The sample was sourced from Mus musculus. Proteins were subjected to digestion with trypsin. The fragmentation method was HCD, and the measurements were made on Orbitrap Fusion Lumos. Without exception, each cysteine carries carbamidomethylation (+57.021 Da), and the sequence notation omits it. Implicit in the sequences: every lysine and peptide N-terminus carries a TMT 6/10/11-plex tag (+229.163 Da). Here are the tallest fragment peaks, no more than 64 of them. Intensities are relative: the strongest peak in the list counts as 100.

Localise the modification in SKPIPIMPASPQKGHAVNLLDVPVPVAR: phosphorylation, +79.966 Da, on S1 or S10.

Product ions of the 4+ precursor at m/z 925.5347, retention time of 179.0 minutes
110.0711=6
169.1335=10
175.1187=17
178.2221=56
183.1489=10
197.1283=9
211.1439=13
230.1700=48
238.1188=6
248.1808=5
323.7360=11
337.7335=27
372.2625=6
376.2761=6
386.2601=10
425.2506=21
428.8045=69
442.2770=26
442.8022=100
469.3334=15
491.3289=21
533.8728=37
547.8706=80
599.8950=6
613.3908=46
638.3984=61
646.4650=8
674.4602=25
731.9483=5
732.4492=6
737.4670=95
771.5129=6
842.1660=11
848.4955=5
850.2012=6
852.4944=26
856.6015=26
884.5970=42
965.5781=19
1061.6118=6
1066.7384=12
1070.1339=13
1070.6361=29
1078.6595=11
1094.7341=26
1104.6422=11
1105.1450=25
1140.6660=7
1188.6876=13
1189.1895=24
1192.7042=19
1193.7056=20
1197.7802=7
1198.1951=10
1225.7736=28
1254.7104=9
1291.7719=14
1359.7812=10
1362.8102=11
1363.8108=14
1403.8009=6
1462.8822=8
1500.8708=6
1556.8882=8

The site is S10, that is, SKPIPIMPAS(ph)PQKGHAVNLLDVPVPVAR. ion(s): b4++ at 442.8022, b6++ at 547.8706 and b7++ at 613.3908 | fits: S10 | does not fit: S1.

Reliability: very strong, 99%
Peak identities: b4++ 442.8022; y7 737.4670; b6++ 547.8706; y6 638.3984; whole tag 230.1700; b7++ 613.3908; b4 884.5970; y18++ isotope 1070.6361; b7 1225.7736; b2++ 337.7335; b6 1094.7341; a4 856.6015; y8 852.4944; y4 442.2770; b2 674.4602; y19-H3PO4++ isotope 1105.1450; y21-H3PO4++ isotope 1189.1895; b5++ 491.3289; y4-NH3 425.2506; y11 isotope 1193.7056; y11 1192.7042; y9 965.5781; y1 175.1187; y13 isotope 1363.8108; y12 1291.7719; int PI 211.1439; y18++ 1070.1339; y21-H3PO4++ 1188.6876; a6 1066.7384; y10 1078.6595; y19-H3PO4++ 1104.6422; y13 1362.8102; int PI-CO 183.1489; b3++ 386.2601; int VP-CO 169.1335; int VP 197.1283; y15 1556.8882; a2 646.4650; b10-H3PO4 1462.8822; a7 1197.7802; immonium H 110.0711; y18-NH3++ 1061.6118; b10-H3PO4++ isotope 732.4492; b3 771.5129; b10-H3PO4++ 731.9483; int PQKGHA 848.4955